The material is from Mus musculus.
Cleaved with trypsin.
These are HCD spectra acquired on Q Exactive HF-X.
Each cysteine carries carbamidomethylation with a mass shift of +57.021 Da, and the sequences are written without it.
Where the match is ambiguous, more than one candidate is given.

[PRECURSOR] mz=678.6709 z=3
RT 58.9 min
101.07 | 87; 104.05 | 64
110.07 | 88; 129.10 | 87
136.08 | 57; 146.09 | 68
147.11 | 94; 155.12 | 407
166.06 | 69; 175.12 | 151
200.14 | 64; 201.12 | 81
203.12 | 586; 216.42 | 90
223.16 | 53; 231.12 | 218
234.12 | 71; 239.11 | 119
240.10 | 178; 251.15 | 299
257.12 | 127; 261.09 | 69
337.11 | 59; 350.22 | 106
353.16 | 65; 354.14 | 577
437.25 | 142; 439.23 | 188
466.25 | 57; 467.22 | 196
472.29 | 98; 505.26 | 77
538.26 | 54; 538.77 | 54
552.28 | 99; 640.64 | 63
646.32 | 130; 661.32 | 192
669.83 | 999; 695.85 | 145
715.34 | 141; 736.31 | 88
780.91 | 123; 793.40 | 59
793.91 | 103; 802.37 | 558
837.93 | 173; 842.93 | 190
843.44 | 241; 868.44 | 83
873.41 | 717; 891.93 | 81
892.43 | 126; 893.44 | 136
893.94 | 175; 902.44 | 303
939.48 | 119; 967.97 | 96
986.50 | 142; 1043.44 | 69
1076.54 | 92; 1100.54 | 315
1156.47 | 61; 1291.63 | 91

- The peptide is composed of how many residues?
  A total of 19 residues.

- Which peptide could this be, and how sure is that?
  VMENGLVSQHAYTVTGAEK [99%]

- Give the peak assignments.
  203.12 is a2+, 902.44 is y17++, 231.12 is b2+, 893.94 is y17-NH3++, 837.93 is y16++, 695.85 is y13++, 893.44 is y17-H2O++, 646.32 is y12++, 780.91 is y15++, 939.48 is y9+, 967.97 is y18++, 147.11 is y1+, 1076.54 is y10+, 1291.63 is y12+, 110.07 is immonium H, 101.07 is immonium Q, 129.10 is y1-H2O+, 868.44 is y8+, 505.26 is y5+, 353.16 is int SQH, 104.05 is immonium M, 136.08 is immonium Y, 538.77 is y10++

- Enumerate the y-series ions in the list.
  y1, y5, y8, y9, y10, y12, y13, y15, y16, y17 and y18.

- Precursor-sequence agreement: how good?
  Theoretical m/z 678.6702; mass error +1.0 ppm.

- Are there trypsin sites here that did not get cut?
  No.

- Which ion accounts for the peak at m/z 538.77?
  m/z 538.77 is due to y10++, that is, the last 10 residues (HAYTVTGAEK), charge 2+.